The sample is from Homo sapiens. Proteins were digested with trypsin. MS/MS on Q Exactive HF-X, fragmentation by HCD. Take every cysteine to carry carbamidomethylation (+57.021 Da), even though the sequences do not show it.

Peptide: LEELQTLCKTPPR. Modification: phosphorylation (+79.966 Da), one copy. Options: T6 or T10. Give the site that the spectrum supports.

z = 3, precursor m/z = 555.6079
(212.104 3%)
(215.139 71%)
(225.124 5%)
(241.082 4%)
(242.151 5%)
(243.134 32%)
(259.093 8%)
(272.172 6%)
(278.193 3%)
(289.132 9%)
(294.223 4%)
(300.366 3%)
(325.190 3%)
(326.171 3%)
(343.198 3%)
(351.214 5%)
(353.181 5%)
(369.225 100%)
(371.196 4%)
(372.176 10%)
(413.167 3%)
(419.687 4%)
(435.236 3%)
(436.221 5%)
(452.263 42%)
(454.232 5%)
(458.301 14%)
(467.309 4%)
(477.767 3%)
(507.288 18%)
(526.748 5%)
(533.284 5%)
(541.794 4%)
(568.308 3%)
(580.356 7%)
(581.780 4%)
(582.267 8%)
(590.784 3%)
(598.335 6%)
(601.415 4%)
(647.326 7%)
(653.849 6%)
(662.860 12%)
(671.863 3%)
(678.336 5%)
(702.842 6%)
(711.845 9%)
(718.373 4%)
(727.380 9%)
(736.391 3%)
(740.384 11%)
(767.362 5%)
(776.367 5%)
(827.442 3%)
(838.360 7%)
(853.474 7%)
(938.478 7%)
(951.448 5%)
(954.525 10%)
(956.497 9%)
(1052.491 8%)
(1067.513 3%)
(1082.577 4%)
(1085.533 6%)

y5 at 678.336, y6 at 838.360 and y7 at 951.448: consistent with T10, not with T6. The modification is located at T10, i.e. LEELQTLCKT(+79.97)PPR.

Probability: 0.99
Interpreted peaks: a2 215.139, b2-H2O 225.124, int. EE-H2O 241.082, int. LQ 242.151, b2 243.134, int. EE 259.093, y2 272.172, int. CK 289.132, int. LQT-H2O 325.190, int. LQT 343.198, y3-H2O 351.214, int. ELQ-H2O 353.181, y3 369.225, int. ELQ 371.196, b3 372.176, y6++ 419.687, y4-H3PO4 452.263, y8-H3PO4++ 477.767, y8++ 526.748, y9-H3PO4++ 541.794, y5-H3PO4 580.356, y9-H2O++ 581.780, y9-NH3++ 582.267, y9++ 590.784, y10-H3PO4++ 598.335, y10++ 647.326, y11-H3PO4++ 662.860, y5 678.336, y11-H2O++ 702.842, y11++ 711.845, y12-H3PO4++ 727.380, y6-H3PO4 740.384, y12-H2O++ 767.362, y12++ 776.367, b7 827.442, y6 838.360, y7-H3PO4 853.474, y7 951.448, y8-H3PO4 954.525, y8 1052.491, y9-H3PO4 1082.577